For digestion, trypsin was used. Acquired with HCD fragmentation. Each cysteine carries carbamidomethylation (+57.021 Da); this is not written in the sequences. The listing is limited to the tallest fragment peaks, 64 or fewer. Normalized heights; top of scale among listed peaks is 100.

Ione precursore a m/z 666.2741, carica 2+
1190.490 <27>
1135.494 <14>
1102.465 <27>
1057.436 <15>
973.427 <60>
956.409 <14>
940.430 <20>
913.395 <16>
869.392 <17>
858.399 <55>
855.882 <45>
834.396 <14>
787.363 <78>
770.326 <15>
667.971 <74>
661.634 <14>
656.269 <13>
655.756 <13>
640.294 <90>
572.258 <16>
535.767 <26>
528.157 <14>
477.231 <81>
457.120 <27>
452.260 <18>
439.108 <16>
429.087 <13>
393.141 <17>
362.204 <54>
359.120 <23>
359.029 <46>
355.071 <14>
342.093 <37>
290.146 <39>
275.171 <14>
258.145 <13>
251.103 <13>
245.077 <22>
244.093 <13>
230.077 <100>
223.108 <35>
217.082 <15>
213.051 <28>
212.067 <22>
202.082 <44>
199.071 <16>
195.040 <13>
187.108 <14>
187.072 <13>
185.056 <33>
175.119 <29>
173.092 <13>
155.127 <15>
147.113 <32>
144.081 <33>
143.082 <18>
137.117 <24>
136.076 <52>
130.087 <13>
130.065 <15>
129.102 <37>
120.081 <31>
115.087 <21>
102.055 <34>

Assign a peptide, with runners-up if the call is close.
DNEDAFYN[Deamidated]SQK (firm, 99%)

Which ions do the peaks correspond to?
230.077 (b2), 640.294 (y5), 477.231 (y4), 787.363 (y6), 973.427 (y8), 858.399 (y7), 362.204 (y3), 136.076 (imm. Y), 202.082 (a2), 342.093 (b3-NH3), 129.102 (y1-H2O), 102.055 (imm. E), 147.113 (y1), 120.081 (imm. F), 213.051 (b2-NH3), 1102.465 (y9), 457.120 (b4-NH3), 359.120 (b3), 245.077 (int ED), 212.067 (b2-H2O), 217.082 (int ED-CO), 528.157 (b5-NH3), 956.409 (y8-NH3), 275.171 (y2), 130.087 (y1-NH3), 244.093 (int NE), 187.072 (int DA), 258.145 (y2-NH3)

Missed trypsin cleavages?
No, none.

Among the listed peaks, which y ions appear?
y1, y2, y3, y4, y5, y6, y7, y8 and y9.

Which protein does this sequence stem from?
TBC1 domain family member 4 (TBC1D4, O60343), residues 191 to 201.